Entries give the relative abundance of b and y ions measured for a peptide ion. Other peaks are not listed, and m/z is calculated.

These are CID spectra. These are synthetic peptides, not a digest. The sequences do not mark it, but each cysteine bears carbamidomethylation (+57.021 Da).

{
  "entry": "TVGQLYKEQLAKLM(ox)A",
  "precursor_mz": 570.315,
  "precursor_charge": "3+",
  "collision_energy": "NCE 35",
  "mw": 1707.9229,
  "ms2": [[201.123,4,"b2"],[386.203,2,"b4"],[460.248,2,"b8++"],[478.269,2,"y4"],[499.287,5,"b5"],[524.277,7,"b9++"],[549.307,19,"y5"],[580.819,2,"b10++"],[605.829,8,"y10++"],[662.351,18,"b6"],[726.400,4,"y12++"],[736.927,2,"b13++"],[754.911,100,"y13++"],[790.446,1,"b7"],[810.445,5,"b14++"]]
}

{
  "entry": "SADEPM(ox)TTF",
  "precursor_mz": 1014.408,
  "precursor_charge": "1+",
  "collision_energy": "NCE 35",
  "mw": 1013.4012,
  "ms2": [[403.146,1,"b4"],[500.199,1,"b5"],[612.270,100,"y5"],[647.234,6,"b6"],[741.312,4,"y6"],[748.282,12,"b7"],[849.329,53,"b8"],[856.339,4,"y7"]]
}

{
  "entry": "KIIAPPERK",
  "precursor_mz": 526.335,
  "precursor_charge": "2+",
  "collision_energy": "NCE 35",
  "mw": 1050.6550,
  "ms2": [[242.186,9,"b2"],[303.214,8,"y2"],[313.685,16,"y5++"],[349.203,5,"y6++"],[355.270,10,"b3"],[405.745,11,"y7++"],[426.307,48,"b4"],[453.282,10,"b8++"],[462.287,83,"y8++"],[626.362,100,"y5"],[697.399,48,"y6"],[749.456,6,"b7"],[810.483,67,"y7"],[905.557,2,"b8"],[923.567,21,"y8"]]
}

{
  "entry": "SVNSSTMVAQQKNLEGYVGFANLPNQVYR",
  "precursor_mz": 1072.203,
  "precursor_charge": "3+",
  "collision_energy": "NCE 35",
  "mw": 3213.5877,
  "ms2": [[338.182,2,"y2"],[340.180,1,"y5++"],[437.251,2,"y3"],[475.215,1,"b5"],[565.309,5,"y4"],[611.322,1,"y10++"],[639.833,2,"y11++"],[679.352,3,"y5"],[688.335,2,"b13++"],[689.367,5,"y12++"],[707.303,5,"b7"],[744.877,3,"b14++"],[770.899,4,"y13++"],[776.405,64,"y6"],[799.410,6,"y14++"],[806.371,7,"b8"],[809.399,6,"b15++"],[837.909,3,"b16++"],[863.931,2,"y15++"],[877.408,6,"b9"],[889.489,14,"y7"],[919.441,9,"b17++"],[920.473,7,"y16++"],[968.975,7,"b18++"],[977.495,2,"y17++"],[997.486,10,"b19++"],[1003.532,25,"y8"],[1005.467,18,"b10"],[1041.542,22,"y18++"],[1105.571,4,"y19++"],[1133.526,3,"b11"],[1163.560,12,"b22++"],[1169.601,5,"y20++"],[1205.119,5,"y21++"],[1220.102,100,"b23++"],[1221.637,46,"y10"],[1254.653,2,"y22++"],[1261.620,7,"b12"],[1268.629,5,"b24++"],[1278.659,30,"y11"],[1320.174,5,"y23++"],[1325.650,3,"b25++"],[1370.697,6,"y24++"],[1375.663,4,"b13"],[1377.727,8,"y12"],[1389.679,2,"b26++"],[1414.213,3,"y25++"],[1439.214,6,"b27++"],[1457.729,3,"y26++"],[1488.748,5,"b14"],[1514.751,3,"y27++"],[1520.745,8,"b28++"],[1540.791,3,"y13"],[1564.285,2,"y28++"],[1597.812,5,"y14"],[1617.790,5,"b15"],[1674.812,2,"b16"],[1726.855,1,"y15"],[1837.875,4,"b17"],[1936.943,1,"b18"]]
}

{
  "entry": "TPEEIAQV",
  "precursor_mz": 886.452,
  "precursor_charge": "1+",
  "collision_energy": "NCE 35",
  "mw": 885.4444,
  "ms2": [[317.182,1,"y3"],[328.150,4,"b3"],[430.266,2,"y4"],[457.193,32,"b4"],[559.309,3,"y5"],[570.277,74,"b5"],[641.314,71,"b6"],[688.351,2,"y6"],[769.373,100,"b7"],[785.404,3,"y7"]]
}

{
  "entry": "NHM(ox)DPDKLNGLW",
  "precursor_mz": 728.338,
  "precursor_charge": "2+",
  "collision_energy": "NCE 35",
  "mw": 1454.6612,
  "ms2": [[205.097,2,"y1"],[252.109,48,"b2"],[318.181,17,"y2"],[375.203,7,"y3"],[399.145,17,"b3"],[427.677,2,"b7++"],[471.756,2,"y8++"],[484.219,5,"b8++"],[489.246,5,"y4"],[514.171,100,"b4"],[529.269,5,"y9++"],[541.240,7,"b9++"],[569.751,14,"b10++"],[602.330,5,"y5"],[611.224,5,"b5"],[626.293,83,"b11++"],[671.316,21,"y11++"],[854.346,24,"b7"],[942.504,50,"y8"],[967.430,31,"b8"],[1057.531,12,"y9"],[1081.473,10,"b9"],[1138.495,7,"b10"],[1204.567,19,"y10"],[1251.579,5,"b11"]]
}

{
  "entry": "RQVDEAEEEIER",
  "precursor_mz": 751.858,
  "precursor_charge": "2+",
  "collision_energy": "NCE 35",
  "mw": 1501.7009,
  "ms2": [[285.167,2,"b2"],[304.162,2,"y2"],[384.235,5,"b3"],[402.690,1,"y6++"],[417.246,17,"y3"],[479.217,2,"b8++"],[499.262,90,"b4"],[543.739,1,"b9++"],[546.288,20,"y4"],[600.281,4,"b10++"],[628.305,19,"b5"],[664.802,3,"b11++"],[675.331,22,"y5"],[699.342,8,"b6"],[804.373,3,"y6"],[828.385,26,"b7"],[875.411,26,"y7"],[957.427,28,"b8"],[1004.453,100,"y8"],[1086.470,39,"b9"],[1119.480,10,"y9"],[1199.554,13,"b10"],[1218.548,9,"y10"],[1328.596,44,"b11"],[1346.607,16,"y11"]]
}

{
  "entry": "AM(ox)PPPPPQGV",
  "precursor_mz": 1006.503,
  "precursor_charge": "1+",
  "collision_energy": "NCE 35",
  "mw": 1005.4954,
  "ms2": [[497.272,1,"y5"],[594.325,22,"y6"],[691.377,3,"y7"],[788.430,100,"y8"],[832.402,2,"b8"],[889.424,2,"b9"]]
}

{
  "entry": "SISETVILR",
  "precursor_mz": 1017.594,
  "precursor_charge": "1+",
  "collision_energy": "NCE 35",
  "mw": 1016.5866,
  "ms2": [[288.203,2,"y2"],[401.287,8,"y3"],[417.198,4,"b4"],[500.355,23,"y4"],[518.246,6,"b5"],[601.403,100,"y5"],[617.314,8,"b6"],[730.446,14,"y6"],[817.478,9,"y7"],[843.482,2,"b8"],[930.562,4,"y8"]]
}

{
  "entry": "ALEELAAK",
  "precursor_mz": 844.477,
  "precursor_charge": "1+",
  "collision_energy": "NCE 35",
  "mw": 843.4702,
  "ms2": [[289.187,28,"y3"],[314.171,13,"b3"],[402.271,45,"y4"],[443.214,42,"b4"],[531.314,50,"y5"],[556.298,43,"b5"],[627.335,100,"b6"],[660.356,25,"y6"],[698.372,64,"b7"],[773.440,4,"y7"]]
}

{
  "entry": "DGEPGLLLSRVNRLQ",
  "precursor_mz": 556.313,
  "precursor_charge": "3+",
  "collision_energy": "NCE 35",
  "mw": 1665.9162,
  "ms2": [[173.056,3,"b2"],[302.098,15,"b3"],[393.241,1,"y6++"],[436.757,3,"y7++"],[456.173,45,"b5"],[493.299,7,"y8++"],[519.783,3,"b10++"],[530.305,2,"y4"],[549.841,5,"y9++"],[569.257,2,"b6"],[606.383,1,"y10++"],[629.373,2,"y5"],[634.893,3,"y11++"],[683.420,100,"y12++"],[747.941,3,"y13++"],[760.931,2,"b14++"]]
}

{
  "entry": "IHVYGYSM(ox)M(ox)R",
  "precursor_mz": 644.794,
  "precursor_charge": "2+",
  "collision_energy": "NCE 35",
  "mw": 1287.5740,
  "ms2": [[251.150,62,"b2"],[350.219,65,"b3"],[469.190,4,"y3"],[470.189,2,"y7++"],[513.282,19,"b4"],[519.723,1,"y8++"],[556.222,17,"y4"],[557.738,2,"b9++"],[570.303,11,"b5"],[588.252,51,"y9++"],[719.285,11,"y5"],[733.367,10,"b6"],[776.307,45,"y6"],[820.399,2,"b7"],[939.370,94,"y7"],[967.434,1,"b8"],[1038.438,100,"y8"],[1114.470,2,"b9"]]
}

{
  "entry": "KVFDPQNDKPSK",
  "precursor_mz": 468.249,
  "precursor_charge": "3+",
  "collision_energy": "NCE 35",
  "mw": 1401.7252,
  "ms2": [[228.171,1,"b2"],[230.150,2,"y4++"],[331.198,4,"y3"],[344.685,3,"y6++"],[358.192,2,"b6++"],[375.239,2,"b3"],[457.241,100,"y8++"],[459.293,6,"y4"],[472.727,2,"b8++"],[490.266,39,"b4"],[514.754,3,"y9++"],[574.320,3,"y5"],[587.319,2,"b5"],[588.288,21,"y10++"],[628.817,2,"b11++"],[637.822,27,"y11++"],[688.362,7,"y6"],[715.377,1,"b6"],[913.474,2,"y8"],[944.447,1,"b8"]]
}

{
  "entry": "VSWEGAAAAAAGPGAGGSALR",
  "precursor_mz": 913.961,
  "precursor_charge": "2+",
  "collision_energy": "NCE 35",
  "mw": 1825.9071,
  "ms2": [[502.230,4,"b4"],[503.294,4,"y5"],[560.315,12,"y6"],[630.288,2,"b6"],[631.352,6,"y7"],[688.374,1,"y8"],[701.325,6,"b7"],[772.362,11,"b8"],[785.426,54,"y9"],[820.911,7,"y19++"],[842.448,100,"y10"],[843.400,57,"b9"],[864.427,3,"y20++"],[984.522,31,"y12"],[985.474,55,"b11"],[1042.495,29,"b12"],[1055.559,22,"y13"],[1126.596,15,"y14"],[1139.548,1,"b13"],[1196.569,3,"b14"],[1197.633,7,"y15"],[1267.607,7,"b15"],[1268.671,6,"y16"],[1324.628,3,"b16"],[1325.692,5,"y17"],[1468.682,1,"b18"],[1652.803,4,"b20"]]
}